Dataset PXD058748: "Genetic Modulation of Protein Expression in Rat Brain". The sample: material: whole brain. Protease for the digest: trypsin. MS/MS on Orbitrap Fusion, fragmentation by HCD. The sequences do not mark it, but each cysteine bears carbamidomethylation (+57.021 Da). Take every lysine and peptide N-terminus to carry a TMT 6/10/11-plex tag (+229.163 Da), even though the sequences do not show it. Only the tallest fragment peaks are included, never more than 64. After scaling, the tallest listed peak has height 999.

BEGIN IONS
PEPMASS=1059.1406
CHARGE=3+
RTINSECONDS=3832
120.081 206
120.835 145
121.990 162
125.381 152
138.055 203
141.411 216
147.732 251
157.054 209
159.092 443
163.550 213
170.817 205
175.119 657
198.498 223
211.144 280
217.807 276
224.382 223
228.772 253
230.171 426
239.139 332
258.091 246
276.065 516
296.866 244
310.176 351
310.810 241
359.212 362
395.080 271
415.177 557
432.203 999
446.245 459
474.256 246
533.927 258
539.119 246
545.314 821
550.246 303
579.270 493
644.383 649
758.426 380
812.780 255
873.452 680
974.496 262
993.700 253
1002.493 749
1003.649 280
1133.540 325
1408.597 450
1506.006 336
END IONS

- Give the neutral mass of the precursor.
  It is 3174.400 Da, since (m/z − 1.00728) × 3 gives that value.

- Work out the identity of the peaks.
  Imm-F 120.081; Imm-W 159.092; y1 175.119; whole tag 230.171; internal PC 258.091; internal CD 276.065; b1 359.212; y3-NH3 415.177; y3 432.203; b2 446.245; b3 545.314; y4 579.270; b4 644.383; b5 758.426; b6 873.452; a7 974.496; b7 1002.493; b8 1133.540; b10 1408.597

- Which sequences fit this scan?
  ESVVNDEMCDICEVWTAESLFPCR, 0.99

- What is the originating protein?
  PHD finger protein 24 (Phf24, A0A8I6GMB9), residues 125 to 148.

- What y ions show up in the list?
  y1, y3 and y4.

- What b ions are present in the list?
  b1, b2, b3, b4, b5, b6, b7, b8 and b10.

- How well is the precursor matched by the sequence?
  Using the theoretical m/z of 1059.1396, one obtains an error of +1.0 ppm.